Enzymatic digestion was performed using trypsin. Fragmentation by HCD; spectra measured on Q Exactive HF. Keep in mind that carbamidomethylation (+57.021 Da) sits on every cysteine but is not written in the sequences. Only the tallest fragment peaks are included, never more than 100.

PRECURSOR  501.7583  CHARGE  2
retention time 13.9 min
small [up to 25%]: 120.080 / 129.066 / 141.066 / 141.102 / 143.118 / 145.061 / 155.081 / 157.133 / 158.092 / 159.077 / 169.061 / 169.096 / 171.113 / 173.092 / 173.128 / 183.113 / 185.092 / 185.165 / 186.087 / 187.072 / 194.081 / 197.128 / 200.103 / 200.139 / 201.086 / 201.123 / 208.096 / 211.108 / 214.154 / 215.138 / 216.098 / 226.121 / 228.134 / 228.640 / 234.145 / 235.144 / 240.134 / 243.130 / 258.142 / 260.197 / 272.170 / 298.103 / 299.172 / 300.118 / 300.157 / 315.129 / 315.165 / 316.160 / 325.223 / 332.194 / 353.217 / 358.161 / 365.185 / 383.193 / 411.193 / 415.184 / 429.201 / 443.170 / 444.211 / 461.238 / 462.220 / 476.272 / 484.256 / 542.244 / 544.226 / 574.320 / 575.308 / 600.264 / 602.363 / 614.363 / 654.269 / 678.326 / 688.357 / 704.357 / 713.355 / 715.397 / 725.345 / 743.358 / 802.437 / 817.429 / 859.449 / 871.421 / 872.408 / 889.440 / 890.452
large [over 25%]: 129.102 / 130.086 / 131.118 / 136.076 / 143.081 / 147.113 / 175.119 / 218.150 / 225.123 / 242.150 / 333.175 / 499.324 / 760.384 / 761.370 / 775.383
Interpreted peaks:
147.113  y1
218.150  y2
333.175  y3
462.220  y4
575.308  y5
704.357  y6
761.370  y7
889.440  y8
242.150  b2
299.172  b3
129.102  y1-H2O
130.086  y1-NH3
200.139  y2-H2O
201.123  y2-NH3
315.165  y3-H2O
444.211  y4-H2O
743.358  y7-H2O
871.421  y8-H2O
872.408  y8-NH3
225.123  b2-NH3
411.193  b4-NH3
214.154  a2
300.157  internal GEI
315.129  internal QGE
358.161  internal IEN(+0.98)
429.201  internal GEIE
Sequence: LQGEIEN(+0.98)AK (0.98)
Modified residues: deamidation on N7
Molecular formula: C42H71N11O17
Measured neutral mass: 1001.502 Da
Residues whose order the peaks leave open: none